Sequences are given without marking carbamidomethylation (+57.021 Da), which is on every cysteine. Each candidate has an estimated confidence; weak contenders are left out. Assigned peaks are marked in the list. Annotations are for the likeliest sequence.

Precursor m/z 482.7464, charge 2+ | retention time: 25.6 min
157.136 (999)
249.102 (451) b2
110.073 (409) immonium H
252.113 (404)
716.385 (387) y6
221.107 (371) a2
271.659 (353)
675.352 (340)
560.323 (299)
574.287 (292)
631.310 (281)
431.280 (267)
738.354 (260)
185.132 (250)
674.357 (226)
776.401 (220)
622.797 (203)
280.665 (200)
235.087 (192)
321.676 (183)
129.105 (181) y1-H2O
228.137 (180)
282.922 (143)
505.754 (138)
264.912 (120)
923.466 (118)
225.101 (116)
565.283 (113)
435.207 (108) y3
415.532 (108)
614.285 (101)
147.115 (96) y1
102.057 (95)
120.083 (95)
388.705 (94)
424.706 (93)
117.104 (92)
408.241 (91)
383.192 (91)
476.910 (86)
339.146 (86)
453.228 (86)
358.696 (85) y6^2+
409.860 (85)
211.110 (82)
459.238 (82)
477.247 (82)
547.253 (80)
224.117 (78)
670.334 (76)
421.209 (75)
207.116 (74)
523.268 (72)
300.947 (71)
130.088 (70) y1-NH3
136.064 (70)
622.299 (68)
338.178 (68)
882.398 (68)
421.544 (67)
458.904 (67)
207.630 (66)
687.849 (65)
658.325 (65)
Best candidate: [-17.0265]-QHPAICQK - 75%; else none of these - 25%
Observed mass: 963.478 Da

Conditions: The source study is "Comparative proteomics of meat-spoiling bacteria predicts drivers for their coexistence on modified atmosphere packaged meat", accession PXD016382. Sample details: material: bacterial cells; medium: meat simulation medium; time: exponential growth phase. The digest was prepared with trypsin. Fragmentation: HCD; instrument: Q Exactive HF-X.